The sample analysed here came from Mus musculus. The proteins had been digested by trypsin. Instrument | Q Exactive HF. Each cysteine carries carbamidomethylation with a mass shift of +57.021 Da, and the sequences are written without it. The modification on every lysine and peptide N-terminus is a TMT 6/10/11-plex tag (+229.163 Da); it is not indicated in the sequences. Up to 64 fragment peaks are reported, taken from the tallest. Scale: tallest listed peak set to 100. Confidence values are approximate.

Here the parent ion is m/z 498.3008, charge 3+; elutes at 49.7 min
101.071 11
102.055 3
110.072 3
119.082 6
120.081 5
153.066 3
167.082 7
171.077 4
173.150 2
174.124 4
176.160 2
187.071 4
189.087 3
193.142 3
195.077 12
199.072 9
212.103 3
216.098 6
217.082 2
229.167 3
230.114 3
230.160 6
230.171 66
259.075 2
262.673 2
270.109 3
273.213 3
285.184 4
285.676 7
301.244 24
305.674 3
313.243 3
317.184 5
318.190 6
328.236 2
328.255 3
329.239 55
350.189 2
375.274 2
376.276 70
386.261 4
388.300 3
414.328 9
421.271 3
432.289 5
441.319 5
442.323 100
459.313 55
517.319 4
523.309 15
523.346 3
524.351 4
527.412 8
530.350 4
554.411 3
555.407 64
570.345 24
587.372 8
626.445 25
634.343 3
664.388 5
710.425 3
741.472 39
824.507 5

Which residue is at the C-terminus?
Lysine, symbol K.

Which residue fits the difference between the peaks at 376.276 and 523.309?
Spacing 147.033 -> methionine (M) with oxidation, residue mass 147.035.

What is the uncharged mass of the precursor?
Multiplying (m/z − 1.00728) by 3 gives a neutral mass of 1491.881 Da.

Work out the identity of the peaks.
376.276	y1
523.309	y2
329.239	b1
442.323	b2
555.407	b3
626.445	b4
741.472	b5
459.313	y2-CH4SO
587.372	y3-CH4SO
634.343	y3-NH3
824.507	b6-H2O
301.244	a1
414.328	a2
527.412	a3
187.071	int(AD)
189.087	int(DT-CO)
199.072	int(DT-H2O)
212.103	int(TQ-H2O)
217.082	int(DT)
230.114	int(TQ)
101.071	immonium Q
230.171	tag ion

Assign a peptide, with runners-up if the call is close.
VLIADTQM(ox)K
Match probability: 0.99
Other possibilities: nothing close